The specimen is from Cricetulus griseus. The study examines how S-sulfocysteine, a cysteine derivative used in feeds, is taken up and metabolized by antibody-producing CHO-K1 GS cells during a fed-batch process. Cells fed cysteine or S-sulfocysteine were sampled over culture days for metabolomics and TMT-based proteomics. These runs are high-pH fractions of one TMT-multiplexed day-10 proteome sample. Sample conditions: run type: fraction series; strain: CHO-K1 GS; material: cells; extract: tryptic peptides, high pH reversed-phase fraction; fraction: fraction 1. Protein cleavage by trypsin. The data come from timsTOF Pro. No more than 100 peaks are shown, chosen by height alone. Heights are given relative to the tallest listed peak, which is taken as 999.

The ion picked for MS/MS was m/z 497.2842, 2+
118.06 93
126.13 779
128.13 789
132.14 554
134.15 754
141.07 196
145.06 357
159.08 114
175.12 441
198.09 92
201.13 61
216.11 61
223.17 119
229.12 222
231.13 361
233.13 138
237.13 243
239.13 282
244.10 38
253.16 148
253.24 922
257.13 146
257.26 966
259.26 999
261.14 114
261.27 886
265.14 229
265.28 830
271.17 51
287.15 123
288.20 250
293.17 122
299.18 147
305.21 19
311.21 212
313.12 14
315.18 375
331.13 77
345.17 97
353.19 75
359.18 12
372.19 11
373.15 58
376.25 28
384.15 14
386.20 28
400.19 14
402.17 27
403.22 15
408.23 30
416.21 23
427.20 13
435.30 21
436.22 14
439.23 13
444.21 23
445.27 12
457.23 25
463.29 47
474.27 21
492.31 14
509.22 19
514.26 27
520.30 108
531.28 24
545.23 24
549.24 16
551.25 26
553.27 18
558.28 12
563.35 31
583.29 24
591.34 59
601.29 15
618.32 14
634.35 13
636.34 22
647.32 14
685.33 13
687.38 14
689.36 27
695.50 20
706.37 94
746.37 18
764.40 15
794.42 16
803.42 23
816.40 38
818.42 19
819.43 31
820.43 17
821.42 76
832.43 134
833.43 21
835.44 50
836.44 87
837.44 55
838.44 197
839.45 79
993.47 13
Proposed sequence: (tmtpro)-ASGADLR
Estimated confidence: strong, 90%
Modifications: a TMTpro tag on the N-terminus
Precursor error: -3.7 ppm
Cleavages seen: 6 of 6
Measured neutral mass: 992.554 Da
Explained peaks:
126.13  reporter
128.13  reporter
132.14  reporter
134.15  reporter
175.12  y1+
229.12  y4-NH3++
271.17  y2-NH3+
288.20  y2+
305.21  tag ion
376.25  b1+
386.20  y3-NH3+
445.27  b2-H2O+
457.23  y4-NH3+
463.29  b2+
474.27  y4+
492.31  a3+
514.26  y5-NH3+
520.30  b3+
531.28  y5+
563.35  a4+
591.34  b4+
601.29  y6-NH3+
618.32  y6+
706.37  b5+